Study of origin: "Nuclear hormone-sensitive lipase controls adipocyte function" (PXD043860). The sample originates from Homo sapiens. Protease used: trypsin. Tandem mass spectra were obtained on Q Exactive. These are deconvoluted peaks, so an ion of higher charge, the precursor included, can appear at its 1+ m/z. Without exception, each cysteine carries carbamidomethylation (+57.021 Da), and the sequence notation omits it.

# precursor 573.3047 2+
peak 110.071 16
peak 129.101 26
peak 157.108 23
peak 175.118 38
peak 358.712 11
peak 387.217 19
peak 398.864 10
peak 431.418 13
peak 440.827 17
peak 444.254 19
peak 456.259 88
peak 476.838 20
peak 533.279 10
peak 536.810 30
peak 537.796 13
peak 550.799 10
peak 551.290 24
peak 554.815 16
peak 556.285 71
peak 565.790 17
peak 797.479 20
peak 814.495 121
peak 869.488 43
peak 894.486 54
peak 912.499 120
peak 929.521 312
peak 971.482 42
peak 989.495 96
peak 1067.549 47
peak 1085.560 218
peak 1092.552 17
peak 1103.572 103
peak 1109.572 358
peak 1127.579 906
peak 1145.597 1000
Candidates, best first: {"TDDRVERVR": 0.90}
Elemental formula: C45H80N18O17; Mass error: -0.0 ppm; Intensity explained: 45%; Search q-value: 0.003
Labelled peaks: {"y1-18": 157.108, "y1": 175.118, "y7-18^2": 456.259, "y6-17": 797.479, "y6": 814.495, "y7-17": 912.499, "y7": 929.521, "b8": 971.482, "prec": 1145.597}